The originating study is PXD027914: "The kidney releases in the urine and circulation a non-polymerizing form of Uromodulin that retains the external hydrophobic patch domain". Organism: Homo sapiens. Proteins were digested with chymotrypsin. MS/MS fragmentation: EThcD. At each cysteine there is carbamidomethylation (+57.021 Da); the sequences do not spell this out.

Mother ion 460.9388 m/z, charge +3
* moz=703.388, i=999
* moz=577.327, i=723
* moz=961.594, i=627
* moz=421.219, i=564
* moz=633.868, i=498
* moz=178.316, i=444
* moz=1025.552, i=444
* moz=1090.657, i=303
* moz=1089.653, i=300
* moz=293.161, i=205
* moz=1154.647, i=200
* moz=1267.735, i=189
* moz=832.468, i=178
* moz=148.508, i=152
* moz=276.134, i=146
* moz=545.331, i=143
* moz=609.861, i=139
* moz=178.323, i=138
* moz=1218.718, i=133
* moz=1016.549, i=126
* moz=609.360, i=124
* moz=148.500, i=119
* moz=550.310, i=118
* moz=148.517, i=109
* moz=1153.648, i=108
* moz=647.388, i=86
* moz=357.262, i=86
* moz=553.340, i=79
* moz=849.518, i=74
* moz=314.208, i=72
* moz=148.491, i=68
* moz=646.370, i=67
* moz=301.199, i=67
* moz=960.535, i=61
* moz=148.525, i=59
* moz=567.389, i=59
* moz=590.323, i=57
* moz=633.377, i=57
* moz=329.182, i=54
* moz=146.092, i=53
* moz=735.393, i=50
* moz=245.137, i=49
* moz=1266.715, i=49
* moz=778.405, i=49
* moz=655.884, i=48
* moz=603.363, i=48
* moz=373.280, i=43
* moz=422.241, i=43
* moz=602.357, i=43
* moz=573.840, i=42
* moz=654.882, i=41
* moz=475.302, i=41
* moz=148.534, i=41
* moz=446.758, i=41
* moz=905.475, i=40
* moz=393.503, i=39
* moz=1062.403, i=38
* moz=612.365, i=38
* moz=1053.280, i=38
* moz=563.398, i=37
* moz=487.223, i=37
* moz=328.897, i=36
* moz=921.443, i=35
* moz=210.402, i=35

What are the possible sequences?
1) FQQKPGQPPKLL, probability 0.99

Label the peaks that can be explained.
703.39 c6, 577.33 c10++, 961.59 z9, 421.22 c3, 633.87 c11++, 1025.55 c9, 1090.66 z10+H, 1089.65 z10, 293.16 c2, 276.13 b2, 545.33 z10++, 609.86 z11++ isotope, 1218.72 z11+H, 609.36 z11++, 1153.65 c10, 357.26 z3, 553.34 y10++, 849.52 y8, 646.37 c5, 567.39 y5, 373.28 y3